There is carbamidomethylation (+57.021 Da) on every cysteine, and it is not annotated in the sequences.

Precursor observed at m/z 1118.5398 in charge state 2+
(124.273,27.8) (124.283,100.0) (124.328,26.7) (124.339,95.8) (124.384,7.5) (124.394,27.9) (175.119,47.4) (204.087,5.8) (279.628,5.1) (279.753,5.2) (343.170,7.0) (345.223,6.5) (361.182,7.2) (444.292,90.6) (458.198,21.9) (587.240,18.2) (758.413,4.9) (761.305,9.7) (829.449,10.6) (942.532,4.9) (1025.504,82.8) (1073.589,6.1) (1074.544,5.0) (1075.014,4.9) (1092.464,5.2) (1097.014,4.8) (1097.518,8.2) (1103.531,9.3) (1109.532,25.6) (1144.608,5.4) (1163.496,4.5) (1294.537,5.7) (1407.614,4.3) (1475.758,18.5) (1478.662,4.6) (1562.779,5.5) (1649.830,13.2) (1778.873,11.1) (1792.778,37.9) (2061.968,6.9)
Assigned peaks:
- y1 +R, 175.12
- y3 +AV, 345.22
- y4 +V, 444.29
- y7 +AQD, 758.41
- y8 +A, 829.45
- y9 +L, 942.53
- y10 +M, 1073.59
- y11 +A, 1144.61
- y14 +PYA, 1475.76
- y15 +S, 1562.78
- y16 +S, 1649.83
- y17 +E, 1778.87
- y19++ +RD, 1025.50
- b3 +ADR, 343.17
- b4 +D, 458.20
- b5 +E, 587.24
- b7 +SS, 761.31
- b10 +PYA, 1092.46
- b11 +A, 1163.50
- b12 +M, 1294.54
- b13 +L, 1407.61
- b14 +A, 1478.66
- b17 +AQD, 1792.78
- b20 +VAV, 2061.97
- p-H2O++, 1109.53
Hits:
  ADRDESSPYAAMLAAQDVAVR	near certain, 99%
Elemental formula: C93H150N28O34S
Calculated monoisotopic mass: 2235.0590 Da
Intensity explained: 57%
Backbone bonds with an ion: 14 of 20
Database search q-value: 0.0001
Source protein: 40S ribosomal protein S14 (AXG93_2167s1260, A0A176W5Q9)
Protein positions: 64-84
Species: Marchantia polymorpha
Stretches of unproven order: A1-D2, P8-A10, A15-D17, A19-V20

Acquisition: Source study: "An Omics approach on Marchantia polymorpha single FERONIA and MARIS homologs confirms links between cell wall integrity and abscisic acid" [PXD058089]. Derived from Marchantia polymorpha. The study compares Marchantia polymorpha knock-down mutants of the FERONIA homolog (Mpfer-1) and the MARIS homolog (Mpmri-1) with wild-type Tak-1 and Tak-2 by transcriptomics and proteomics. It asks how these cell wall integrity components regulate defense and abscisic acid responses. Recorded for this sample: run type: fraction series; material: thallus with rhizoids; pooled conditions: Tak-1, Tak-2, Mpfer-1, Mpmri-1; extract: strong cation exchange fractionation; fraction: SCX fraction 7. The peptides come from proteins digested with trypsin. Peptides were fragmented with HCD and the spectra were recorded on Q Exactive Plus.